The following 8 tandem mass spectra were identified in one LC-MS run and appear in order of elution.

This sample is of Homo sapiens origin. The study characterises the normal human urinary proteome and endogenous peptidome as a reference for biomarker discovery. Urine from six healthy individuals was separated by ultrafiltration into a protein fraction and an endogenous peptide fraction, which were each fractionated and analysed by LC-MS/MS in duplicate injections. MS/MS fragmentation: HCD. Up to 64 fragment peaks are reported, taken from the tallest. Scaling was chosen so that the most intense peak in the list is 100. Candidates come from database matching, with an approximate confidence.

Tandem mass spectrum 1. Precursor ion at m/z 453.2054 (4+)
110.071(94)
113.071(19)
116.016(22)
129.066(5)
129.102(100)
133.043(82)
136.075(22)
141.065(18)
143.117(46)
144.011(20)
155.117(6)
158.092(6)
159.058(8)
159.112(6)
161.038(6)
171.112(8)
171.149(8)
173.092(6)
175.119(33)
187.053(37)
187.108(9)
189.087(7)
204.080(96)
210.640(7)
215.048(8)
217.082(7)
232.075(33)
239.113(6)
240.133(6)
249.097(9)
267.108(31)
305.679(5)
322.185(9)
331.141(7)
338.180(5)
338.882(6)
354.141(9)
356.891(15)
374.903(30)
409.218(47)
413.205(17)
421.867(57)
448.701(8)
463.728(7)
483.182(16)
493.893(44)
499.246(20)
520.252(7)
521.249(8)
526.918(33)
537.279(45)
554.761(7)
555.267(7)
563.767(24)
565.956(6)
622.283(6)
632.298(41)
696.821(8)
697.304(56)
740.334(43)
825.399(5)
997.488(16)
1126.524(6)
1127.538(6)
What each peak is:
ion	m/z
y(1)	175.12
y(2)	322.19
y(3)	409.22
y(4)	537.28
y(5)	697.30
y(6)	825.40
y(6)^2	413.21
y(7)^2	463.73
y(8)	997.49
y(8)^2	499.25
y(9)	1126.52
y(9)^2	563.77
y(10)^2	632.30
y(10)^3	421.87
y(11)^2	696.82
y(12)^2	740.33
y(12)^3	493.89
y(13)^3	526.92
b(2)	232.08
b(3)	331.14
y(1)-NH3	158.09
y(4)-NH3	520.25
y(9)-H2O^2	554.76
a(1)	133.04
a(2)	204.08
precursor-H2O^4	448.70
int AV-CO	143.12
int VS-CO	159.11
int AV	171.11
int AT	173.09
int VS	187.11
int SE-CO	189.09
int SE	217.08
int EH-CO	239.11
int EH-H2O	249.10
int EH	267.11
int SEH	354.14
int SEHE	483.18
imm(H)	110.07
y(9)-H2O^2+i	555.27
Shortlist:
1. C[+57.0215]AVSEHEATKC[+57.0215]QSFR - confident, 99%

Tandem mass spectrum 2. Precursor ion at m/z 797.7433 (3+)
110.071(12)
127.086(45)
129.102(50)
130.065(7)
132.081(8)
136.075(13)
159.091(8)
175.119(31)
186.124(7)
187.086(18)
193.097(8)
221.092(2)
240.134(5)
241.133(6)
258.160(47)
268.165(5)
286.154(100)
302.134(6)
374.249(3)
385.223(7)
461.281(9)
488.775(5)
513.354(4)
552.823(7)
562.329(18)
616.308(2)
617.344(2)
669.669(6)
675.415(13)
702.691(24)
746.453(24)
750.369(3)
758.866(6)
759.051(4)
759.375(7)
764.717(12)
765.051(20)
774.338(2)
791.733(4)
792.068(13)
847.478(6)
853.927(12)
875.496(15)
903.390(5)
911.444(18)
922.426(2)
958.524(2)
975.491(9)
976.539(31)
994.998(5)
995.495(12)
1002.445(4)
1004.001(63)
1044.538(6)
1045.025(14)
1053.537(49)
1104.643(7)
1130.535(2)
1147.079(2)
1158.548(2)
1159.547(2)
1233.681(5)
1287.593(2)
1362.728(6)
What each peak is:
ion	m/z
y(1)	175.12
y(3)	374.25
y(4)	461.28
y(5)	562.33
y(6)	675.42
y(7)	746.45
y(8)	875.50
y(9)	976.54
y(9)^2	488.78
y(10)	1104.64
y(10)^2	552.82
y(11)	1233.68
y(11)^2	617.34
y(12)	1362.73
y(15)^2	853.93
y(16)^2	911.44
y(17)^2	975.49
y(18)^2	1004.00
y(18)^3	669.67
y(19)^2	1053.54
y(19)^3	702.69
y(20)^3	764.72
b(2)	286.15
b(3)	385.22
b(10)	1158.55
b(11)	1287.59
b(13)^2	758.87
y(9)-H2O	958.52
y(18)-H2O^2	995.00
y(18)-NH3^2	995.50
y(19)-H2O^2	1044.54
a(2)	258.16
precursor-H2O^3	791.73
precursor-NH3^3	792.07
int GK	186.12
int TEA	302.13
imm(W)	159.09
y(20)^3+i	765.05
b(10)+i	1159.55
Shortlist:
1. VWVGKDSQEEEKTEALTSAKR - confident, 99%

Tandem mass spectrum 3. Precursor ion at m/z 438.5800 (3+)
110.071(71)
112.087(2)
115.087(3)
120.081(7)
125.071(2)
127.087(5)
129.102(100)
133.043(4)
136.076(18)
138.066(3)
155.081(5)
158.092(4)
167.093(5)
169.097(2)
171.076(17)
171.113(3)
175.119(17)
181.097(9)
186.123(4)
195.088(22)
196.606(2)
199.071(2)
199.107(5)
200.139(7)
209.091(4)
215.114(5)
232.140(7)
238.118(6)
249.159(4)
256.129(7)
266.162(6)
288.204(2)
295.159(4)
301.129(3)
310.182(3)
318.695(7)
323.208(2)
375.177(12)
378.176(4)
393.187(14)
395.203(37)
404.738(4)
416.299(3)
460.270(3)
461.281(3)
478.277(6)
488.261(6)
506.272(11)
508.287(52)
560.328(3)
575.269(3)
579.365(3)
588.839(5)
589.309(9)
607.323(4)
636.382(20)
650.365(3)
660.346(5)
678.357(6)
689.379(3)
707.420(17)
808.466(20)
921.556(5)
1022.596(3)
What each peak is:
ion	m/z
y(1)	175.12
y(2)	232.14
y(3)	395.20
y(4)	508.29
y(5)	636.38
y(5)^2	318.70
y(6)	707.42
y(7)	808.47
y(7)^2	404.74
y(8)	921.56
y(8)^2	461.28
y(9)	1022.60
y(10)^2	560.33
y(11)^2	588.84
b(2)	195.09
b(4)	393.19
b(5)	506.27
b(6)	607.32
b(7)	678.36
b(9)^2	460.27
y(1)-NH3	158.09
y(2)-NH3	215.11
y(3)-NH3	378.18
y(5)-NH3^2	310.18
b(4)-H2O	375.18
b(5)-H2O	488.26
b(6)-H2O	589.31
b(6)-H2O^2	295.16
b(7)-H2O	660.35
a(2)	167.09
a(5)	478.28
a(7)	650.37
int GP-CO	127.09
int GP	155.08
int PT-CO	171.11
int PT-H2O	181.10
int PT	199.11
int AK	200.14
int GPT-H2O	238.12
int GPT	256.13
imm(H)	110.07
imm(R-NH3)	112.09
imm(Y)	136.08
Shortlist:
1. HGPTITAKLYGR - probable, 90%

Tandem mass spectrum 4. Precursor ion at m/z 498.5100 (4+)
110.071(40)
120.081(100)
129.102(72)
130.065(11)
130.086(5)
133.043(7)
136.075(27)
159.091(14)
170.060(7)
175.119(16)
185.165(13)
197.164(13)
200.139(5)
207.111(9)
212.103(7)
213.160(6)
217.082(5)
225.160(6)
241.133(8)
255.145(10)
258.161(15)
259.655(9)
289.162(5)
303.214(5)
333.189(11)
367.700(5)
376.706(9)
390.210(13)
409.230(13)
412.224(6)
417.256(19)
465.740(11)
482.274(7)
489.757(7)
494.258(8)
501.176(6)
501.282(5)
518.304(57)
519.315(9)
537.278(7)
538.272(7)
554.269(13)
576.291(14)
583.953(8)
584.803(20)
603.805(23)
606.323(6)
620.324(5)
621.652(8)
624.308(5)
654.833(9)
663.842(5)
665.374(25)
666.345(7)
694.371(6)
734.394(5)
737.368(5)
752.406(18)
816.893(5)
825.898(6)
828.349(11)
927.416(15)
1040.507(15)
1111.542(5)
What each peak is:
ion	m/z
y(2)	303.21
y(3)	417.26
y(4)	518.30
y(4)^2	259.66
y(5)	665.37
y(5)^2	333.19
y(6)	752.41
y(6)^2	376.71
y(7)^2	412.22
y(13)^2	825.90
y(14)^3	583.95
y(15)^3	621.65
b(9)^2	584.80
b(9)^3	390.21
b(10)^2	620.32
b(11)^2	663.84
b(12)^2	737.37
y(1)-H2O	129.10
y(1)-NH3	130.09
y(4)-NH3	501.28
y(6)-H2O	734.39
y(6)-H2O^2	367.70
y(13)-H2O^2	816.89
b(2)-NH3	225.16
b(9)-NH3^2	576.29
b(11)-H2O^2	654.83
precursor-NH3^4	494.26
int LV-CO	185.17
int LV	213.16
int TD	217.08
imm(F)	120.08
imm(Y)	136.08
Shortlist:
1. KLVYREYTDASFTNRK - probable, 90%

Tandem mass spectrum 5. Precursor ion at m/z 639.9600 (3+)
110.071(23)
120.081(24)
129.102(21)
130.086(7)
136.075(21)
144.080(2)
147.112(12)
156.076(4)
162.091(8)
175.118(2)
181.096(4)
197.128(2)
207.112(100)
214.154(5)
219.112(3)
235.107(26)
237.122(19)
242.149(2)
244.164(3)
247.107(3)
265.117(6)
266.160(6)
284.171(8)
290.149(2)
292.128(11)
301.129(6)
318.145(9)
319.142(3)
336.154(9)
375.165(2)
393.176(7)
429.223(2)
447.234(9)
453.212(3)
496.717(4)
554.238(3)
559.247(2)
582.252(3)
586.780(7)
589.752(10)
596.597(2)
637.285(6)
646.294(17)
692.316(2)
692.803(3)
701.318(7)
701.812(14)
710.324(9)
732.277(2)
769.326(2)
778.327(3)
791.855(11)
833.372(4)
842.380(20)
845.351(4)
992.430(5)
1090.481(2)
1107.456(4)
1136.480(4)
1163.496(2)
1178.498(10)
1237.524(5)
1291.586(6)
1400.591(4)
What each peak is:
ion	m/z
y(1)	147.11
y(2)	284.17
y(3)	447.23
y(7)	992.43
y(7)^2	496.72
y(8)	1107.46
y(8)^2	554.24
y(9)	1178.50
y(9)^2	589.75
y(10)	1291.59
y(10)^2	646.29
y(11)^2	710.32
y(12)^2	791.86
y(13)^2	842.38
b(2)	235.11
b(3)	336.15
y(1)-H2O	129.10
y(1)-NH3	130.09
y(2)-H2O	266.16
y(3)-H2O	429.22
y(10)-H2O^2	637.29
y(11)-H2O^2	701.32
y(11)-NH3^2	701.81
y(13)-H2O^2	833.37
b(3)-H2O	318.15
a(2)	207.11
int QI-CO	214.15
int TY-CO	237.12
int QI	242.15
int TY-H2O	247.11
int TY	265.12
int YQ	292.13
int YH	301.13
int TYQ-H2O	375.17
int TYQ	393.18
imm(H)	110.07
imm(F)	120.08
imm(Y)	136.08
Shortlist:
1. SFTYQIADC[+57.0215]NRDYHK - confident, 99%

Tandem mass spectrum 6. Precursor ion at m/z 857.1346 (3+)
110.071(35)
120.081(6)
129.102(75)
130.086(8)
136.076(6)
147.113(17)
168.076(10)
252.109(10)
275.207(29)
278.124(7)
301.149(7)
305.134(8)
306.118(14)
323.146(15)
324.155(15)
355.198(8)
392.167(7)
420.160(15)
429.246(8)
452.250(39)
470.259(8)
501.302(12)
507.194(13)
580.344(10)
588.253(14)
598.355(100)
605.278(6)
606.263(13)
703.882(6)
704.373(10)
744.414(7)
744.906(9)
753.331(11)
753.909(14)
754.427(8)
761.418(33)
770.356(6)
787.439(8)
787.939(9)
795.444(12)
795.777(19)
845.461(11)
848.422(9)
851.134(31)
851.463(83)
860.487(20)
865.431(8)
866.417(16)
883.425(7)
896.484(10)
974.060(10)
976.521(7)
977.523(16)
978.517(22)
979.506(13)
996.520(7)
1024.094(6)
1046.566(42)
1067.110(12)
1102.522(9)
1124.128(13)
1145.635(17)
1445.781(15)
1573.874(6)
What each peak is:
ion	m/z
y(1)	147.11
y(2)	275.21
y(4)	501.30
y(5)	598.36
y(6)	761.42
y(7)	860.49
y(8)	1046.57
y(9)	1145.64
y(12)	1445.78
y(13)	1573.87
y(13)^2	787.44
y(16)^2	974.06
y(18)^2	1067.11
y(19)^2	1124.13
y(20)^3	795.44
b(3)	323.15
b(7)	770.36
b(9)	996.52
y(1)-H2O	129.10
y(1)-NH3	130.09
y(5)-H2O	580.34
b(2)-H2O	168.08
b(3)-H2O	305.13
b(3)-NH3	306.12
b(4)-NH3	420.16
b(5)-NH3	507.19
b(6)-H2O	605.28
b(6)-NH3	606.26
b(7)-NH3	753.33
b(8)-H2O	865.43
b(8)-NH3	866.42
b(9)-H2O	978.52
b(9)-NH3	979.51
b(13)-H2O^2	703.88
b(13)-NH3^2	704.37
b(14)-NH3^2	753.91
b(16)-NH3^2	896.48
b(17)-H2O^2	977.52
precursor-H2O^3	851.13
precursor-NH3^3	851.46
int HN	252.11
int NSV	301.15
int PPE	324.16
int PEK	355.20
int KGDK	429.25
int PPEK	452.25
imm(H)	110.07
imm(F)	120.08
imm(Y)	136.08
y(13)^2+i	787.94
y(20)^3+i	795.78
Shortlist:
1. QGHNSVFLIKGDKVWVYPPEKK - confident, 99%

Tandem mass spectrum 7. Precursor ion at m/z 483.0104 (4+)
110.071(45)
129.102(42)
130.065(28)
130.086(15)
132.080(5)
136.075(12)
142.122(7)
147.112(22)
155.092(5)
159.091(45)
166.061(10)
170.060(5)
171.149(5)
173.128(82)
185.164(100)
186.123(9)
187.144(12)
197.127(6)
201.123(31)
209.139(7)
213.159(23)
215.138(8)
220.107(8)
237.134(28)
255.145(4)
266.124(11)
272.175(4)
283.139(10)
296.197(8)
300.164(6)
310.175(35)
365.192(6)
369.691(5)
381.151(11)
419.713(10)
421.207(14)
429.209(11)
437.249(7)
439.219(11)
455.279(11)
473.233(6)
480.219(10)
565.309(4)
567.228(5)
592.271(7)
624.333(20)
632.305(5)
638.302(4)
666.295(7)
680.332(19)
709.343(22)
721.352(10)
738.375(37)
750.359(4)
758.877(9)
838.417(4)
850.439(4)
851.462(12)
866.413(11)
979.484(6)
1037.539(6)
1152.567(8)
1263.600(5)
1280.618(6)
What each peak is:
ion	m/z
y(1)	147.11
y(2)	310.18
y(3)	439.22
y(5)	624.33
y(6)	738.38
y(6)^2	369.69
y(7)	851.46
y(8)	1037.54
y(9)	1152.57
y(10)	1280.62
y(11)^2	709.34
y(11)^3	473.23
y(12)^2	758.88
b(2)	213.16
y(1)-H2O	129.10
y(1)-NH3	130.09
y(3)-H2O	421.21
y(6)-NH3	721.35
y(10)-NH3	1263.60
y(10)-NH3^2	632.31
y(12)-NH3^2	750.36
b(3)-H2O	296.20
a(2)	185.16
int TV-CO	173.13
int GK	186.12
int LT-CO	187.14
int LT-H2O	197.13
int TV	201.12
int VH-CO	209.14
int LT	215.14
int VH	237.13
int HQ	266.12
int NGK	300.16
int VHQ	365.19
int HQD	381.15
int NGKE	429.21
int TVVH	437.25
int VHQD	480.22
int HQDW	567.23
imm(H)	110.07
imm(Y)	136.08
imm(W)	159.09
Shortlist:
1. VLTVVHQDWLNGKEYK - confident, 99%

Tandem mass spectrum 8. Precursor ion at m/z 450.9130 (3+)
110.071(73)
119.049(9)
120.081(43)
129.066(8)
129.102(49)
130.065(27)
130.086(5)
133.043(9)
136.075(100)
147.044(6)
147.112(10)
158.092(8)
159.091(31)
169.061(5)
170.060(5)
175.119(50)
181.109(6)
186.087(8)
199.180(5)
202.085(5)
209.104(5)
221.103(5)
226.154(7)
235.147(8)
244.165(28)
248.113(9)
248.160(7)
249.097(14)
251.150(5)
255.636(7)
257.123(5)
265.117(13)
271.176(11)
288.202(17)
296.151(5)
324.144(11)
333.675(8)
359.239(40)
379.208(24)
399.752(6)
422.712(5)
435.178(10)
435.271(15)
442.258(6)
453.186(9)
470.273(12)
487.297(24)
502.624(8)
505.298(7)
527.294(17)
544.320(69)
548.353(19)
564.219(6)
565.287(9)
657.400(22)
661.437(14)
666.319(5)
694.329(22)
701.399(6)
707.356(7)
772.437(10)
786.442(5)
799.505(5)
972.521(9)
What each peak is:
ion	m/z
y(1)	175.12
y(2)	288.20
y(3)	359.24
y(4)	487.30
y(5)	544.32
y(6)	657.40
y(7)	786.44
y(8)	972.52
b(3)	379.21
b(4)	565.29
b(5)	694.33
y(1)-NH3	158.09
y(2)-NH3	271.18
y(4)-NH3	470.27
y(5)-NH3	527.29
int GQ	186.09
int GQA	257.12
int HW-CO	296.15
int HW	324.14
int HWE-H2O	435.18
int HWE	453.19
imm(H)	110.07
imm(W)	159.09
Shortlist:
1. LQHWELGQALR - confident, 99%